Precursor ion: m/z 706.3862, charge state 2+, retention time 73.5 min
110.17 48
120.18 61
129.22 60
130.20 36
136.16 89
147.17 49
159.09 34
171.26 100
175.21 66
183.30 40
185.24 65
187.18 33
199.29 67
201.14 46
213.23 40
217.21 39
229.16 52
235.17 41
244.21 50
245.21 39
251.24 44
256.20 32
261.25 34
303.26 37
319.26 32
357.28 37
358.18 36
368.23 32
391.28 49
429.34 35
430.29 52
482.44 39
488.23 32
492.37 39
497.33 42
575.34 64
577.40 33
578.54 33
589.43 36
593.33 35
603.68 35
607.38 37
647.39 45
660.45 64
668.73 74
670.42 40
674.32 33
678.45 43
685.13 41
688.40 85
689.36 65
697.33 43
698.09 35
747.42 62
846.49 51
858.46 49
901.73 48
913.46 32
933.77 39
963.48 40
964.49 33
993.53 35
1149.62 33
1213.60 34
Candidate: VVGYM(+15.99)VSPLLW(+3.99)K
Probability correct: 0.90
Could also be: none found
Modifications: oxidation on M5 and oxidation to kynurenine on W11
Molecular formula: C67H106N14O17S
Mass error: -0.2 ppm
Explained intensity: 25%
Bond coverage: 7 of 11
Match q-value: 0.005
Precursor neutral mass: 1410.758 Da
Residues the ladder does not order: P8-W11
Peak identities:
| m/z | ion |
|---|---|
| 147.17 | y1 |
| 660.45 | y5 |
| 747.42 | y6 |
| 846.49 | y7 |
| 993.53 | y8 |
| 497.33 | y8++ |
| 1213.60 | y10 |
| 607.38 | y10++ |
| 199.29 | b2 |
| 256.20 | b3 |
| 319.26 | y2-H2O |
| 171.26 | a2 |
| 697.33 | p-H2O++ |
| 136.16 | imm(Y) |

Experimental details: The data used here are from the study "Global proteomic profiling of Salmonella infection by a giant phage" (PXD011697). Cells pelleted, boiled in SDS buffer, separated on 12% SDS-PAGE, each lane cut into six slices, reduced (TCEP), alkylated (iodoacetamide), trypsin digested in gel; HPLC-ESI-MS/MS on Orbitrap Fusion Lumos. Recorded for this sample: organism: Salmonella enterica serovar Typhimurium; material: cells; medium: M9CA medium with glucose. The peptides result from digestion with trypsin. The mass spectrometer was Orbitrap Fusion Lumos. The fragment scans are low resolution (about ±0.5 m/z).